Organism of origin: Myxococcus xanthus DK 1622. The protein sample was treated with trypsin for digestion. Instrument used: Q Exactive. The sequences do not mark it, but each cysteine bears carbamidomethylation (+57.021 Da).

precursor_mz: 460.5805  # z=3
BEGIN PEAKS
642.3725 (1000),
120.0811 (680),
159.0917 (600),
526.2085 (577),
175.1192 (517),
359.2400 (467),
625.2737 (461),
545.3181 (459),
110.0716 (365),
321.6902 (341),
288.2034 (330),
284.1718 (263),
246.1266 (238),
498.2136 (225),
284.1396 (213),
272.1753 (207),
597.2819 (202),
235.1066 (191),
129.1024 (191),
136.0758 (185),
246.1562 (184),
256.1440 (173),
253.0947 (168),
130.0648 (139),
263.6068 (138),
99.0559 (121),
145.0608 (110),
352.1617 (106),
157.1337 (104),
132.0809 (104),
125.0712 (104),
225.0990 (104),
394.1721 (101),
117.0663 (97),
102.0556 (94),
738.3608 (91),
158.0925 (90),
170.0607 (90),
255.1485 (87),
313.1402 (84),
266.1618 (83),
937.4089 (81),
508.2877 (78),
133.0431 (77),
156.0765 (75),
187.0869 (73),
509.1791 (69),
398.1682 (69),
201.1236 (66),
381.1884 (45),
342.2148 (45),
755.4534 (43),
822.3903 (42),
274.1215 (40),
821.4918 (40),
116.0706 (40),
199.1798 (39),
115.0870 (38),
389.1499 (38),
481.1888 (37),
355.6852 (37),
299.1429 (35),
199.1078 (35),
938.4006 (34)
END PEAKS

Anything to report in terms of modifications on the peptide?
None to report.

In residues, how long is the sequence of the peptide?
A total of 11 residues.

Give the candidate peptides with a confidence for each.
CIDHVLPWLAR 99%

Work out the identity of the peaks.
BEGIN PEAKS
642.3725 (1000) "y5",
120.0811 (680) "?",
159.0917 (600) "imm. W",
526.2085 (577) "b4",
175.1192 (517) "y1",
359.2400 (467) "y3",
625.2737 (461) "b5",
545.3181 (459) "y4",
110.0716 (365) "imm. H",
321.6902 (341) "y5++",
288.2034 (330) "?",
284.1718 (263) "?",
246.1266 (238) "a2",
498.2136 (225) "a4",
284.1396 (213) "internal PW",
272.1753 (207) "?",
597.2819 (202) "a5",
235.1066 (191) "?",
129.1024 (191) "?",
136.0758 (185) "?",
246.1562 (184) "y2",
256.1440 (173) "internal PW-CO",
253.0947 (168) "internal DH",
130.0648 (139) "?",
263.6068 (138) "b4++",
99.0559 (121) "?",
145.0608 (110) "?",
352.1617 (106) "internal DHV",
157.1337 (104) "?",
132.0809 (104) "?",
125.0712 (104) "?",
225.0990 (104) "internal DH-CO",
394.1721 (101) "?",
117.0663 (97) "?",
102.0556 (94) "?",
738.3608 (91) "b6",
158.0925 (90) "y1-NH3",
170.0607 (90) "?",
255.1485 (87) "?",
313.1402 (84) "b5++",
266.1618 (83) "?",
937.4089 (81) "?",
508.2877 (78) "?",
133.0431 (77) "a1",
156.0765 (75) "?",
187.0869 (73) "?",
509.1791 (69) "?",
398.1682 (69) "?",
201.1236 (66) "?",
381.1884 (45) "?",
342.2148 (45) "y3-NH3",
755.4534 (43) "y6",
822.3903 (42) "?",
274.1215 (40) "b2",
821.4918 (40) "?",
116.0706 (40) "?",
199.1798 (39) "?",
115.0870 (38) "?",
389.1499 (38) "b3",
481.1888 (37) "?",
355.6852 (37) "?",
299.1429 (35) "?",
199.1078 (35) "?",
938.4006 (34) "?"
END PEAKS

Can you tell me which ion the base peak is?
The ion y5 accounts for m/z 642.3725: the last 5 residues (PWLAR), charge 1+.